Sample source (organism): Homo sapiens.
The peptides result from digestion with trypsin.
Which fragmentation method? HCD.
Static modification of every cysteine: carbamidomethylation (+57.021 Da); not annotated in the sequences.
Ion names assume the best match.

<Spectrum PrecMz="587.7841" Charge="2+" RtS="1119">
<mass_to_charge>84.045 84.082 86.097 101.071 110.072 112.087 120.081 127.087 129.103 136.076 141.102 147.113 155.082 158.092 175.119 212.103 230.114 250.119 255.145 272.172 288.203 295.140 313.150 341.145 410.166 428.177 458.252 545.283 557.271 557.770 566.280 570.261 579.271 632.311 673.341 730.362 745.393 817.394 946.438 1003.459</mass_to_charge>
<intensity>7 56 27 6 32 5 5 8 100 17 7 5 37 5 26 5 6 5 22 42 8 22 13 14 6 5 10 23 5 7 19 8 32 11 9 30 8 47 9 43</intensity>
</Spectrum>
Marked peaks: {"y1": 175.119, "y2": 272.172, "y3": 458.252, "y4": 545.283, "y5": 673.341, "y6": 730.362, "y7": 817.394, "y8": 946.438, "y9": 1003.459, "y1-NH3": 158.092, "y2-NH3": 255.145, "b2-NH3": 212.103, "b3-NH3": 341.145, "b4-NH3": 428.177, "p-NH3++": 579.271, "immonium E-H2O": 84.045, "immonium K-NH3": 84.082, "immonium Q": 101.071, "immonium R-NH3": 112.087}
Top candidate: (+43.01)-KGESGQSWPR (0.99)
Formula: C49H75N17O17 | Monoisotopic mass: 1173.5527 Da | Precursor mass error: +0.8 ppm | Share of listed intensity explained: 52% | Backbone bonds with an ion: 9 of 9 | Protein match: Prostaglandin E synthase 3 (PTGES3, Q15185) | Organism: Homo sapiens | Measured neutral mass: 1173.554 Da | Order not fixed by the main ion series: none